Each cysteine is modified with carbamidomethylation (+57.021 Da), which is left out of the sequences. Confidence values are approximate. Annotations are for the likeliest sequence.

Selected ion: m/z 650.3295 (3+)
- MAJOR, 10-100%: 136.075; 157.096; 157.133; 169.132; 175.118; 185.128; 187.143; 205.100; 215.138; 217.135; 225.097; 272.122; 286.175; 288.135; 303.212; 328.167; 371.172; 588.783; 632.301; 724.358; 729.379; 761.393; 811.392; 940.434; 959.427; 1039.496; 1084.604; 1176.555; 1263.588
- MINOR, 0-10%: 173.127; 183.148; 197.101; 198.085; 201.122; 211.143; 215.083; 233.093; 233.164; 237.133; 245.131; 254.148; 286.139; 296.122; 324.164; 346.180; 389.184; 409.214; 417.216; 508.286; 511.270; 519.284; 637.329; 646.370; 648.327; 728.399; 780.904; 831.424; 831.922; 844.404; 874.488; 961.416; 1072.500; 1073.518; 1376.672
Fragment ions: 136.075 imm(Y), 157.096 b(1), 157.133 int IA-CO, 173.127 int IS-CO, 175.118 y(1), 185.128 int IA, 187.143 int TI-CO, 197.101 int SH-CO, 201.122 int IS, 205.100 int MT-CO, 215.083 int MT-H2O, 215.138 int TI, 225.097 int SH, 233.093 int MT, 237.133 int HV, 286.175 int TIA, 288.135 b(2), 303.212 y(2), 324.164 int SHV, 328.167 int MTI-H2O, 346.180 int MTI, 371.172 b(3)-H2O, 389.184 b(3), 409.214 int AISH, 417.216 int MTIA, 519.284 y(4), 588.783 y(9)++, 632.301 y(10)++, 648.327 y(5), 724.358 y(12)++, 780.904 y(13)++, 811.392 y(6), 831.424 y(14)++, 831.922 y(14)++ isotope, 940.434 y(7), 1039.496 y(8), 1176.555 y(9), 1263.588 y(10), 1376.672 y(11)
Sequence: [+43.0058]-IMTIAISHVEYETDKR
Match confidence: 85%
Close rivals: none
Modified residues: carbamylation on the N-terminus
Molecular formula: C84H137N23O28S
Calculated mass: 1947.9724 Da
Matched intensity: 76%
Backbone bonds with an ion: 14 of 15
Protein match: Elongation factor Tu (tufB, A0A0K2G9S8)
Position in protein: 65-80
Taxon: Nitrospira moscoviensis
Order not shown by the fragments: T13-D14

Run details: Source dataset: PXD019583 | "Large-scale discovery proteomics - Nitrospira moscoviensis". This sample is of Nitrospira moscoviensis origin. Recorded for this sample: run type: fraction series; strain: M-1; genome: NZ_CP011801.1; material: cells; medium: NOB mineral salts medium with nitrite; setting: membrane bioreactor, steady state; extract: soluble protein fraction, high pH reversed-phase fractionated; fraction: high pH fraction 6. Peptides were produced with trypsin as the protease. The instrument in this experiment was Q Exactive.